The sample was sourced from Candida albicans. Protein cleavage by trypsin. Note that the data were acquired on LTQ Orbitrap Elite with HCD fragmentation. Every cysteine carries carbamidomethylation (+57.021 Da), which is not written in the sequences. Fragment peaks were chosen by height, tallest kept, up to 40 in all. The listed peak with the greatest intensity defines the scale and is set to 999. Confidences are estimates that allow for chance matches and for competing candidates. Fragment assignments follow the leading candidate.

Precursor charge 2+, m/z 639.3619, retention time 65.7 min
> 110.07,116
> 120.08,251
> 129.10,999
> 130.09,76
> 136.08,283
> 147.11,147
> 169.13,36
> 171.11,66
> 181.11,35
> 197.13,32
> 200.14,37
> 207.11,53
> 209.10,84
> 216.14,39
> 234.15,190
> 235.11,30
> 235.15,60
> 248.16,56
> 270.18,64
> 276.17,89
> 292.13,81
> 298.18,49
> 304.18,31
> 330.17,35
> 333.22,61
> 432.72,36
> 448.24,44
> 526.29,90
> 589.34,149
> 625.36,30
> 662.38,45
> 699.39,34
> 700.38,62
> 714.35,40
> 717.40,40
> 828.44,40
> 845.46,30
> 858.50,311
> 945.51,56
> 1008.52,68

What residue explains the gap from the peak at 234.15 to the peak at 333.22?
That is a gap of 99.07, so it matches valine (V) (residue mass 99.07).

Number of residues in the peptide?
12 amino acid residues.

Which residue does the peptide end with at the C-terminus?
Lysine, i.e. K.

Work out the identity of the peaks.
129.10 y1-H2O | 858.50 y8 | 120.08 imm. F | 234.15 y2 | 147.11 y1 | 526.29 int. PVTID | 292.13 b3 | 130.09 y1-NH3 | 700.38 b7-NH3 | 333.22 y3 | 945.51 b9 | 298.18 int. PVT | 662.38 y6 | 448.24 y4 | 717.40 b7 | 216.14 y2-H2O | 330.17 int. TID | 699.39 b7-H2O | 625.36 int. PVTIDV

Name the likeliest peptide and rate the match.
* SGFKPVTIDVSK | 0.99